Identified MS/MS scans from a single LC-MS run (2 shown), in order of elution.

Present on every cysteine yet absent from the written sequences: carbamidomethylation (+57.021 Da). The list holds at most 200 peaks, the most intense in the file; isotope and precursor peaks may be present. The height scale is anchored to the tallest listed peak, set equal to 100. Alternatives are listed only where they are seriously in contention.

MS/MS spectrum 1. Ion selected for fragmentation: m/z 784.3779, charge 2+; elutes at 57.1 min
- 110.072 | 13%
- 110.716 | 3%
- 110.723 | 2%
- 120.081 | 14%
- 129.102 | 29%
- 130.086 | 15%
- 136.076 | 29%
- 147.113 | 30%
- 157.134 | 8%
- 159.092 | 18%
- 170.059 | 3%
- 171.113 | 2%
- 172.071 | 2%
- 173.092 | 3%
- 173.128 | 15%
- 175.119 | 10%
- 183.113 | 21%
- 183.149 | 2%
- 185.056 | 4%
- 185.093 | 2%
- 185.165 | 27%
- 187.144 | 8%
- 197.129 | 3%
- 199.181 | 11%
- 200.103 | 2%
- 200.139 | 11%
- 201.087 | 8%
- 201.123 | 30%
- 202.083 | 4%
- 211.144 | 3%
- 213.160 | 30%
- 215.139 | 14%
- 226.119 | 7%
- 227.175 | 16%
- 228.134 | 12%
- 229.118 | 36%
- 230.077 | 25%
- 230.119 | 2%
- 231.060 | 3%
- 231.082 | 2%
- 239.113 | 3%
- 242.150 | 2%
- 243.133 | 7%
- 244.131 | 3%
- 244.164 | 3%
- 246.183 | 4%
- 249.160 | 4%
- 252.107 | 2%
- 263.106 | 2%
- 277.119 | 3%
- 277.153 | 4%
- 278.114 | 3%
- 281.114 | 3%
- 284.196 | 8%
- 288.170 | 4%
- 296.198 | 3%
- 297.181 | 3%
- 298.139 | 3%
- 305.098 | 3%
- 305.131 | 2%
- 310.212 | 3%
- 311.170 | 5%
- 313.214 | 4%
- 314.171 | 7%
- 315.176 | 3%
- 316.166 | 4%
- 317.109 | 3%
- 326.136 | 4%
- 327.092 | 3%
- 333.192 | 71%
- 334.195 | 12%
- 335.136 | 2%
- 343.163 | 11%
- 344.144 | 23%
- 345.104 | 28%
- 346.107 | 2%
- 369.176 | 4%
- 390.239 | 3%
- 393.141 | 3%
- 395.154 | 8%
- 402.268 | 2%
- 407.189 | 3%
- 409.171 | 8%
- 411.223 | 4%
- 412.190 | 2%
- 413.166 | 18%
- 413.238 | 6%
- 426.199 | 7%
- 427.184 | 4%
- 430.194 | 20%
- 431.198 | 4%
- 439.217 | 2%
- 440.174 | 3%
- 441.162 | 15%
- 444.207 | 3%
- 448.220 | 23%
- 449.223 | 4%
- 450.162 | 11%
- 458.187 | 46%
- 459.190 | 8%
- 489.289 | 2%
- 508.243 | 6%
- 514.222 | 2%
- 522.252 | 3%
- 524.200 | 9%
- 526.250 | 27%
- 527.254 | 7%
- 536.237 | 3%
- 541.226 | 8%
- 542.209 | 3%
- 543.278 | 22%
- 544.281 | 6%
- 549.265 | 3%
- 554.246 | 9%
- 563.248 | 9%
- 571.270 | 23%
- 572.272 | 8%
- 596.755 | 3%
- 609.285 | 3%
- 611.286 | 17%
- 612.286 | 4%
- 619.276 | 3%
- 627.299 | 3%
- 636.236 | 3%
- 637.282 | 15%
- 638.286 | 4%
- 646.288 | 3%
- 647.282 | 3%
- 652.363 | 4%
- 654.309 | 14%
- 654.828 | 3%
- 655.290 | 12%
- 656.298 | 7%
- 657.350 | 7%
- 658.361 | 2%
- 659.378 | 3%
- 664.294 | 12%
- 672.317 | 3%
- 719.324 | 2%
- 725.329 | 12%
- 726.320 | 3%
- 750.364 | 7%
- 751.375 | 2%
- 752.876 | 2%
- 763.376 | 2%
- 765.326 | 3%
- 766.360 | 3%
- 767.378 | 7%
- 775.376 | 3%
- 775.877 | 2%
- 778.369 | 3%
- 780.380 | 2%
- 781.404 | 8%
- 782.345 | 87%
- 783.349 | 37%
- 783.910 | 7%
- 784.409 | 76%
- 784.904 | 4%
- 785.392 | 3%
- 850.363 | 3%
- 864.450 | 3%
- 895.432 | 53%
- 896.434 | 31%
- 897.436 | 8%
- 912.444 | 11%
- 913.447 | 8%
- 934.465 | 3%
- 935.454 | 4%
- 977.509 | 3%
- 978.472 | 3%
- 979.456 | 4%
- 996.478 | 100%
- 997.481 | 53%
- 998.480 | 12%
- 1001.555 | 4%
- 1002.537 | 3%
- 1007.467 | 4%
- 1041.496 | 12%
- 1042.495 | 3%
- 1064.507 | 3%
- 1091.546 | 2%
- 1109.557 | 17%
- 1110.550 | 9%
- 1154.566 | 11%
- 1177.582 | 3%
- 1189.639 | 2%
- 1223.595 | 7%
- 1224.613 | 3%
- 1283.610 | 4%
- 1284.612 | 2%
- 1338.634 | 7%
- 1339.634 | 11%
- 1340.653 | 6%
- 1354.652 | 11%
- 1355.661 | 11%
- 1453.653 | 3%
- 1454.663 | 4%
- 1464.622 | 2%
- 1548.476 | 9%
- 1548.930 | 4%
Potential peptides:
1. LDDNLTLGNYDWK via the M+1 peak (prob. 0.99)
Intensity explained: 59%; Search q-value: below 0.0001; Measured neutral mass: 1566.741 Da (M+1 peak)
Peaks accounted for: y1-H2O = 129.102; y1-NH3 = 130.086; immonium Y = 136.076; y1 = 147.113; immonium W = 159.092; LG internal = 171.113; GN internal = 172.071; LT-CO internal = 187.144; LT-H2O internal = 197.129; NL-CO internal = 200.139; a2 = 201.123; DN-CO internal = 202.083; LT internal = 215.139; NL internal = 228.134; b2 = 229.118; DN internal = 230.077; b2 iso1 = 230.119; DD internal = 231.060; DN internal iso1 = 231.082; NY internal = 278.114; y2-NH3 = 316.166; b3-H2O = 326.136; y2 = 333.192; y2 iso1 = 334.195; GNY internal = 335.136; DNL internal = 343.163; b3 = 344.144; DDN internal = 345.104; DDN internal iso1 = 346.107; NYD internal = 393.141; a4 = 430.194; a4 iso1 = 431.198; y7-H2O++ = 439.217; b4-H2O = 440.174; b4-NH3 = 441.162; DNLT internal = 444.207; y3 = 448.220; y3 iso1 = 449.223; GNYD internal = 450.162; b4 = 458.187; b4 iso1 = 459.190; a5 = 543.278; a5 iso1 = 544.281; b5-NH3 = 554.246; b5 = 571.270; b5 iso1 = 572.272; y4 = 611.286; y4 iso1 = 612.286; b6-H2O = 654.309; b6-NH3 = 655.290; b6-NH3 iso1 = 656.298; b6 = 672.317; y5 = 725.329; y6-NH3 = 765.326; y6 = 782.345; y6 iso1 = 783.349; y7 = 895.432; y7 iso1 = 896.434; y7 iso2 = 897.436; y8-H2O = 978.472; y8-NH3 = 979.456; y8 = 996.478; y8 iso1 = 997.481; y8 iso2 = 998.480; y9-H2O = 1091.546; y9 = 1109.557; y10 = 1223.595; y11 = 1338.634; y11 iso1 = 1339.634; y12 = 1453.653; y12 iso1 = 1454.663

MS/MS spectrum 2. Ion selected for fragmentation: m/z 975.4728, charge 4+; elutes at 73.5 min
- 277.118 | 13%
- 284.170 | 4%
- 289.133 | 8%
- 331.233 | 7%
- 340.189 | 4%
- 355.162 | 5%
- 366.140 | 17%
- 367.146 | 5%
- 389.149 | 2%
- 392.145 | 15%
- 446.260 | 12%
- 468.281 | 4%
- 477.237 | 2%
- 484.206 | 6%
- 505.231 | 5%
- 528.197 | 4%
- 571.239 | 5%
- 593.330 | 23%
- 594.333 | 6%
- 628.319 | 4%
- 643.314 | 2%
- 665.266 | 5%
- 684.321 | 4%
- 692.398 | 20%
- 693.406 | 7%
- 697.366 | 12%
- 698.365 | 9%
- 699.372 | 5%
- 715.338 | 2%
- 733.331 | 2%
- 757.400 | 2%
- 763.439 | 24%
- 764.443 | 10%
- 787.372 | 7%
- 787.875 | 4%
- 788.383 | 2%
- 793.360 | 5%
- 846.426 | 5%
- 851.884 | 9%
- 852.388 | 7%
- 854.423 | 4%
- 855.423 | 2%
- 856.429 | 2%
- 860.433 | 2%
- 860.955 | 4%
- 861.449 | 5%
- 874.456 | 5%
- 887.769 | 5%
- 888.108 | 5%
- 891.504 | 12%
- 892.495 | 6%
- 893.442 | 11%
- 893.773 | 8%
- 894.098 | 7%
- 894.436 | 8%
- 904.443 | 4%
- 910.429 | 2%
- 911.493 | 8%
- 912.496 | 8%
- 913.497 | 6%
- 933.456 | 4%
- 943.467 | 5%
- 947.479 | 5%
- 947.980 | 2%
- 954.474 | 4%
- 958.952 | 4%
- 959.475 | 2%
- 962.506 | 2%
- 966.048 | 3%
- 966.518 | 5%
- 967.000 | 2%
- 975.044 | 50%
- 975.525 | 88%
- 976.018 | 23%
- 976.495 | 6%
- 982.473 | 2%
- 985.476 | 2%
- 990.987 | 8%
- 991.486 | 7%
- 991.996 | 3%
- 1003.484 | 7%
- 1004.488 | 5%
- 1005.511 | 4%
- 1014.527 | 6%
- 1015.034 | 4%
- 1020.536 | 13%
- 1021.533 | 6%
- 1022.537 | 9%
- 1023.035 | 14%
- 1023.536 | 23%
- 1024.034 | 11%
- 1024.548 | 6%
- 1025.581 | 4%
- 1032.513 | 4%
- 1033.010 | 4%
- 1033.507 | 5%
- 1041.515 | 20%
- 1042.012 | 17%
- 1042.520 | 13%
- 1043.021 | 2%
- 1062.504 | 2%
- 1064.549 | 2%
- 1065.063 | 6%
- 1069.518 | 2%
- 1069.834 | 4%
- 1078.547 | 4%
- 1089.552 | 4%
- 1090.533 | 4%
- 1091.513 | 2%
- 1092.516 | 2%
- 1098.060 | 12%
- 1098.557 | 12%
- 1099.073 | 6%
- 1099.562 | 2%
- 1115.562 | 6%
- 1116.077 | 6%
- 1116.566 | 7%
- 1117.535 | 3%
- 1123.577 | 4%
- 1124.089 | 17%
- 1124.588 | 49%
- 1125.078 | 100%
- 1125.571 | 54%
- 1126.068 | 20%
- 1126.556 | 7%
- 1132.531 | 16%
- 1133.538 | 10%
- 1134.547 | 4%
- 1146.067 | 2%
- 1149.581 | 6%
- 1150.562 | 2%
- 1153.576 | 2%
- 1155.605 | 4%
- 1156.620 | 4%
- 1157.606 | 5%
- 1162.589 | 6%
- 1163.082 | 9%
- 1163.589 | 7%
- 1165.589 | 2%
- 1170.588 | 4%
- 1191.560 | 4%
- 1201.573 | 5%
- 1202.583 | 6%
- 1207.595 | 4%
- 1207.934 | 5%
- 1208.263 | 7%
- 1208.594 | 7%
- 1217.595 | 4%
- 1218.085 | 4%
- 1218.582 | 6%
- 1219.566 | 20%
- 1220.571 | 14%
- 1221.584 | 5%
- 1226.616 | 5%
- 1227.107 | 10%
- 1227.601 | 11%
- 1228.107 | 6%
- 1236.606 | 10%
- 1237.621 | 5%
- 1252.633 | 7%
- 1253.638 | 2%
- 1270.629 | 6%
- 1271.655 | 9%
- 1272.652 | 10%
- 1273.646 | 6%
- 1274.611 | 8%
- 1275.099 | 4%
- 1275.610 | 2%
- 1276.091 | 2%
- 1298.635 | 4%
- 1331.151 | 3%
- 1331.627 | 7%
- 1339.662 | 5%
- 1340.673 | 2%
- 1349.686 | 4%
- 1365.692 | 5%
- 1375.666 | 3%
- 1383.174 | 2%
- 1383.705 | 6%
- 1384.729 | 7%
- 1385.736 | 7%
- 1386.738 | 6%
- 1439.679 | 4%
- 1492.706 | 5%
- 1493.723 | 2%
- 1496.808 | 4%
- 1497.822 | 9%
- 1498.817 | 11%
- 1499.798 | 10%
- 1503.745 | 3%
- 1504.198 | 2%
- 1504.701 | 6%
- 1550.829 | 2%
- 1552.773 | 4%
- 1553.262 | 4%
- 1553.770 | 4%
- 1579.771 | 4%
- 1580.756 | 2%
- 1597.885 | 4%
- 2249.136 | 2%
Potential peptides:
1. FEDLCKPLESPQEEITSSVKDDLSEEQAVFDIAK via the M+2 peak (prob. 0.99)
Intensity explained: 40%; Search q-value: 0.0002; Measured neutral mass: 3897.862 Da (M+2 peak)
Peaks accounted for: b2 = 277.118; y3 = 331.233; PLE internal = 340.189; PQE internal = 355.162; DLC internal = 389.149; b3 = 392.145; y4 = 446.260; KPLE internal = 468.281; a4 = 477.237; PQEE internal = 484.206; b4 = 505.231; y5 = 593.330; y5 iso1 = 594.333; b5 = 665.266; y6 = 692.398; y6 iso1 = 693.406; y7 = 763.439; y7 iso1 = 764.443; b13++ = 787.372; b13++ iso1 = 787.875; b13++ iso2 = 788.383; b6 = 793.360; b14++ = 851.884; b14++ iso1 = 852.388; y15++ = 854.423; y8-NH3 = 874.456; b23+++ = 887.769; b23+++ iso1 = 888.108; y8 = 891.504; y24+++ = 893.442; y24+++ iso1 = 893.773; y17++ = 947.479; y17++ iso1 = 947.980; b16++ = 958.952; y18-NH3++ = 982.473; b8-H2O = 985.476; y18++ = 990.987; y18++ iso1 = 991.486; y18++ iso2 = 991.996; b8 = 1003.484; b8 iso1 = 1004.488; y9 = 1020.536; y9 iso1 = 1021.533; y9 iso2 = 1022.537; y19-H2O++ = 1032.513; y19-H2O++ iso1 = 1033.010; y19-H2O++ iso2 = 1033.507; y19++ = 1041.515; y19++ iso1 = 1042.012; y19++ iso2 = 1042.520; y19++ iso3 = 1043.021; y20-NH3++ = 1089.552; y20++ = 1098.060; y20++ iso1 = 1098.557; b9 = 1132.531; b9 iso1 = 1133.538; b9 iso2 = 1134.547; y10 = 1149.581; b20-H2O++ = 1150.562; y21-H2O++ = 1153.576; y21++ = 1162.589; y21++ iso1 = 1163.082; y21++ iso2 = 1163.589; b10-H2O = 1201.573; b10-H2O iso1 = 1202.583; y32+++ = 1207.595; y32+++ iso1 = 1207.934; y32+++ iso2 = 1208.263; y32+++ iso3 = 1208.594; b10 = 1219.566; b10 iso1 = 1220.571; b10 iso2 = 1221.584; y22++ = 1227.107; y22++ iso1 = 1227.601; y22++ iso2 = 1228.107; y11 = 1236.606; b22++ = 1274.611; b11-H2O = 1298.635; b23++ = 1331.151; y24++ = 1339.662; y12 = 1349.686; y25++ = 1383.174; y28++ = 1552.773; y28++ iso1 = 1553.262; y28++ iso2 = 1553.770; y14 = 1579.771

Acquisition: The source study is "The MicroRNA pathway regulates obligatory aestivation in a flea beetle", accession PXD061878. In terms of species, the sample is from Psylliodes chrysocephalus. Experimental condition: material: whole body, adult females (pool of 4). Digested with trypsin. Tandem mass spectra were obtained on Q Exactive by means of HCD fragmentation.